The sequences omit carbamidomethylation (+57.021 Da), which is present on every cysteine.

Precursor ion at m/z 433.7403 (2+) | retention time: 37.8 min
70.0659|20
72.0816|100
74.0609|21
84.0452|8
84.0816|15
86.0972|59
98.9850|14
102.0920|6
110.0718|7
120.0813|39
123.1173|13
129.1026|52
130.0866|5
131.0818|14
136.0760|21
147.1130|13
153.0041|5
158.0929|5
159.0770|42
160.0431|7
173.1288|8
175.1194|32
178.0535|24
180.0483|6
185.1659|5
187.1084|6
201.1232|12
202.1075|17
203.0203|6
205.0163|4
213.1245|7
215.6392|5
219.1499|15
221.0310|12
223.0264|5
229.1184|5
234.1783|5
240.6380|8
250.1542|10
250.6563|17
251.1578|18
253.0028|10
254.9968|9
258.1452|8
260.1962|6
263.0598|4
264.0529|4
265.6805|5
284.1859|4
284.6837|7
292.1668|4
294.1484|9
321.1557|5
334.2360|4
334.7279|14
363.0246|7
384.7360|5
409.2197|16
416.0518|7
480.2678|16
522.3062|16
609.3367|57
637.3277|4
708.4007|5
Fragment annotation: y(1) +R at 175.1194; y(3) +AY at 409.2197; y(4) +L at 522.3062; y(5) +S at 609.3367; y(6) +V at 708.4007; b(2) +TG at 159.0770; b(3) +V at 258.1452; y(1)-NH3 at 158.0929; y(2)-NH3 at 321.1557; a(1) at 74.0609; a(2) at 131.0818; int(SL-CO) at 173.1288; int(VS) at 187.1084; int(SL) at 201.1232; imm. V at 72.0816; imm. L/I at 86.0972; imm. Y at 136.0760
Likeliest peptide: TGVSLAYR (almost certain, 99%)
Formula: C38H63N11O12; Precursor error: +0.3 ppm; Share of listed intensity explained: 46%; Protein match: Uncharacterized protein (Esi_0000_0296, D8LB77); Residues whose order the peaks leave open: T1-G2, A6-Y7

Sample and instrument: The sample was taken from Ectocarpus siliculosus. The sample: strain: Ec32; material: histones from isolated nuclei; extract: acid-extracted histones, SDS-PAGE gel band, protease digest. Proteins were cut into peptides with trypsin. Instrument and fragmentation method: Q Exactive HF-X, HCD.